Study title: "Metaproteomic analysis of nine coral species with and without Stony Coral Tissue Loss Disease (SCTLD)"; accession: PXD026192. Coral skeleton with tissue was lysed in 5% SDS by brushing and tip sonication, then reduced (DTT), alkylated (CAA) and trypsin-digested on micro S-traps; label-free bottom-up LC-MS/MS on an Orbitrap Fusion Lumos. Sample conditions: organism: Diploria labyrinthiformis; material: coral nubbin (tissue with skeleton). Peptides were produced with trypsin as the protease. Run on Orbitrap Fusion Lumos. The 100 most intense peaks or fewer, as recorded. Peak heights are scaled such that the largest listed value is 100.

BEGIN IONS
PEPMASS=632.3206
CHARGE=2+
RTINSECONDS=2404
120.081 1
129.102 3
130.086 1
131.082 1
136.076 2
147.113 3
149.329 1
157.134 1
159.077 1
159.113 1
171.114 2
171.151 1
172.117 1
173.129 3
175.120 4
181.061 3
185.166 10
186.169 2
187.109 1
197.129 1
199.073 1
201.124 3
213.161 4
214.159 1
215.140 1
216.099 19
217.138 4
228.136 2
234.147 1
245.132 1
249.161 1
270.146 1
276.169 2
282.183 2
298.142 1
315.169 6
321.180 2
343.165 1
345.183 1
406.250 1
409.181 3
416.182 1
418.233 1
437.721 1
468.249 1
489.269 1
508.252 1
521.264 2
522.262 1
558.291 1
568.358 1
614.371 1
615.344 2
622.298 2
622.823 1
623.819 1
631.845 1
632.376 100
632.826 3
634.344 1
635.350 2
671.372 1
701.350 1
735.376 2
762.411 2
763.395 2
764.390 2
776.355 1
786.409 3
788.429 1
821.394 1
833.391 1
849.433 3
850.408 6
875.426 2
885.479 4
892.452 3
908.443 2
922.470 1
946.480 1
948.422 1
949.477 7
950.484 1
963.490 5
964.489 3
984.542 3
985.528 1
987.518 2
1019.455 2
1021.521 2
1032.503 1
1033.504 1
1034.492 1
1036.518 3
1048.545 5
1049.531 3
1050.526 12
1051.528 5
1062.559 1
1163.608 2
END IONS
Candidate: SQVVDINVM[Oxidation]DK
Conf.: 99%
Monoisotopic mass: 1262.6177 Da; Intensity explained: 24%; Backbone bonds with an ion: 8 of 10; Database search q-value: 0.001; Order taken from the database: S1-Q2, M9-D10
Assigned peaks:
129.102,y1-H2O
130.086,y1-NH3
147.113,y1
199.073,b2-NH3
216.099,b2
298.142,b3-NH3
315.169,b3
343.165,internal DIN
345.183,y3-CH4SO
409.181,y3
508.252,y4
558.291,y5-CH4SO
622.298,y5
623.819,prec-NH3^2+
735.376,y6
786.409,y7-CH4SO
833.391,y7-NH3
850.408,y7
885.479,y8-CH4SO
949.477,y8
950.484,y8 M+1
984.542,y9-CH4SO
1048.545,y9